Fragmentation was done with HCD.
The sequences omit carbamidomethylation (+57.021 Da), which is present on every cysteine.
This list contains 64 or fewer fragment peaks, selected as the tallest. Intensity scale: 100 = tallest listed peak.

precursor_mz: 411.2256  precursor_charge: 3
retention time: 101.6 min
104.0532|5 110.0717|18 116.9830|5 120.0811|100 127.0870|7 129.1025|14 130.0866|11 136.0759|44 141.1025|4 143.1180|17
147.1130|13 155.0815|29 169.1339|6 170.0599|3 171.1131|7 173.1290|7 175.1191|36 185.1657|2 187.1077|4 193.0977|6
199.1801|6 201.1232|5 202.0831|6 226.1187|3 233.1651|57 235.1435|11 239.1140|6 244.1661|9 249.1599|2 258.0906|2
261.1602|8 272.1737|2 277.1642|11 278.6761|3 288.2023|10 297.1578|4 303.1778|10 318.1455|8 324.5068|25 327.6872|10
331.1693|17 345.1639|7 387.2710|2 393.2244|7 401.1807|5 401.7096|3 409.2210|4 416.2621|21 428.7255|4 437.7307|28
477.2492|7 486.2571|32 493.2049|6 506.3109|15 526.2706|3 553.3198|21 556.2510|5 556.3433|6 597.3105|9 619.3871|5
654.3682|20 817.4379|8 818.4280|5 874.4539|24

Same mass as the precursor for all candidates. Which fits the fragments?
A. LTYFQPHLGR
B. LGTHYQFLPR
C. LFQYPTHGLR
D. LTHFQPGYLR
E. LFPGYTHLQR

E.

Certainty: 0.99
Fragment annotation: 175.12 [y1] | 303.18 [y2] | 416.26 [y3] | 553.32 [y4] | 277.16 [y4(2+)] | 654.37 [y5] | 327.69 [y5(2+)] | 817.44 [y6] | 409.22 [y6(2+)] | 874.45 [y7] | 437.73 [y7(2+)] | 486.26 [y8(2+)] | 324.51 [y8(3+)] | 261.16 [b2] | 428.73 [y7-H2O(2+)] | 477.25 [y8-H2O(2+)] | 233.17 [a2] | 127.09 [internal PG-CO] | 155.08 [internal PG] | 239.11 [internal TH] | 318.15 [internal PGY] | 556.25 [internal PGYTH] | 110.07 [Imm-H] | 120.08 [Imm-F] | 136.08 [Imm-Y]